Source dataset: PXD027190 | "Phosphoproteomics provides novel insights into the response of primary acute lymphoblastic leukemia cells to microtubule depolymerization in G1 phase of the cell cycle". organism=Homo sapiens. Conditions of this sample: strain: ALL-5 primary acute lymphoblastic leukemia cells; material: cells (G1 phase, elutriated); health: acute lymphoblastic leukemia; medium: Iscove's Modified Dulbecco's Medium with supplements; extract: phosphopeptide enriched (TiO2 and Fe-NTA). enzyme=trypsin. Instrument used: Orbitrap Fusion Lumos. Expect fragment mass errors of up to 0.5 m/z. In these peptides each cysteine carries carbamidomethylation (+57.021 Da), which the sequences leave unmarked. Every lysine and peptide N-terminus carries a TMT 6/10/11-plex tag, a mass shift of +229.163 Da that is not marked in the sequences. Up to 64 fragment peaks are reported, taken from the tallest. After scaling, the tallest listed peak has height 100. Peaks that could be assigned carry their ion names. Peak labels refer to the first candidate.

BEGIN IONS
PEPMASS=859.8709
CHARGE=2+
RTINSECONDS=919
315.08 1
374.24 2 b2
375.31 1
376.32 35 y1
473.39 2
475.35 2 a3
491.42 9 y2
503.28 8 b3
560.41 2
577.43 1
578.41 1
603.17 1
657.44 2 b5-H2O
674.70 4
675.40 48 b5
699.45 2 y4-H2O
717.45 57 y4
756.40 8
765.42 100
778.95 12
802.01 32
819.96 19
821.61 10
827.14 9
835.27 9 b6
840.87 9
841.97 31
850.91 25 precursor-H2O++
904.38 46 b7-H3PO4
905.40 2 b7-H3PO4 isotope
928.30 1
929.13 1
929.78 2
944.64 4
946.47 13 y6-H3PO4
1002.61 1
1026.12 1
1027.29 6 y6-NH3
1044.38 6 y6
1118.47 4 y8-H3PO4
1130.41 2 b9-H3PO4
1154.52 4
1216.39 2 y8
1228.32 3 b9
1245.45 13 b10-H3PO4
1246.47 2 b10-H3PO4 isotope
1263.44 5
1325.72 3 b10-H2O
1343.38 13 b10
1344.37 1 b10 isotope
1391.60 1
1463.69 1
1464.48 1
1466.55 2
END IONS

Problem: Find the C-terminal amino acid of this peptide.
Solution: K, that is, lysine.

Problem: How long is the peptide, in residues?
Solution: The peptide has 11 residues.

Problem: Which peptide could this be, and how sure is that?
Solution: GSEGDCS(+79.97)PEDK
Confidence in the match: very strong, 99%

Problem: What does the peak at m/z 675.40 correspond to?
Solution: m/z: 675.40 | Ion: b5 | Description: the first 5 residues (GSEGD), charge 1+